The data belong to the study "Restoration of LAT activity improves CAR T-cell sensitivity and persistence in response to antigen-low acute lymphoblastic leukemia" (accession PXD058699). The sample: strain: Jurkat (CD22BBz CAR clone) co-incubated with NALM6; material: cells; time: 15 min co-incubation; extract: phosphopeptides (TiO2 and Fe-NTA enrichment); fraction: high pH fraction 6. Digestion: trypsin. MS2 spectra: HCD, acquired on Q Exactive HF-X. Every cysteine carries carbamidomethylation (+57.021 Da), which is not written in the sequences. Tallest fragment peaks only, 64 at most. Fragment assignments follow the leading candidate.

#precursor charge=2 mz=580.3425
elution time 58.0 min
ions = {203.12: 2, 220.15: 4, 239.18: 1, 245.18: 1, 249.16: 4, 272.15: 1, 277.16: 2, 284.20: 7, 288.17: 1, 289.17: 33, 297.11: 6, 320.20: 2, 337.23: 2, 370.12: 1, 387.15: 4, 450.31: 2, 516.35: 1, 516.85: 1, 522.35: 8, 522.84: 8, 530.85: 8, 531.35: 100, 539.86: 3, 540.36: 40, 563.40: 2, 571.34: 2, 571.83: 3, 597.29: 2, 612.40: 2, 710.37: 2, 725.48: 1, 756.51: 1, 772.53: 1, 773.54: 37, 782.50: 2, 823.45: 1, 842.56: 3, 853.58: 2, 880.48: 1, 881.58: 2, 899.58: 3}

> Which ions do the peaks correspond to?
y3 (337.23), y4 (450.31), y5 (563.40), y7 (773.54), b2 (220.15), b3 (387.15), b5 (597.29), b6 (710.37), b7 (823.45), b8 (880.48), y3-17 (320.20), y7-17 (756.51), y8-98 (842.56), y9-98 (899.58), b2-17 (203.12), b3-98 (289.17), b3-17 (370.12), b6-98 (612.40), b7-98 (725.48), b8-98 (782.50), p-98(2+) (531.35), p-18(2+) (571.34), p-17(2+) (571.83), int(LIG) (284.20)

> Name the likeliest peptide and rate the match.
R(+6)GS(ph)PLLIGVR(+6)
Probability: 99%
Close rivals: none in contention

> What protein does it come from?
Glutamine--fructose-6-phosphate aminotransferase [isomerizing] 1 (GFPT1, Q06210), residues 203 to 212 (other genes whose proteins hold it: 1).

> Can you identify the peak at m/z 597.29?
The peak at m/z 597.29 is assigned to b5, which represents the first 5 residues (RGSPL), charge 1+.

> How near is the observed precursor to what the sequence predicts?
Compared with the calculated m/z (580.3411), the error amounts to +2.4 ppm.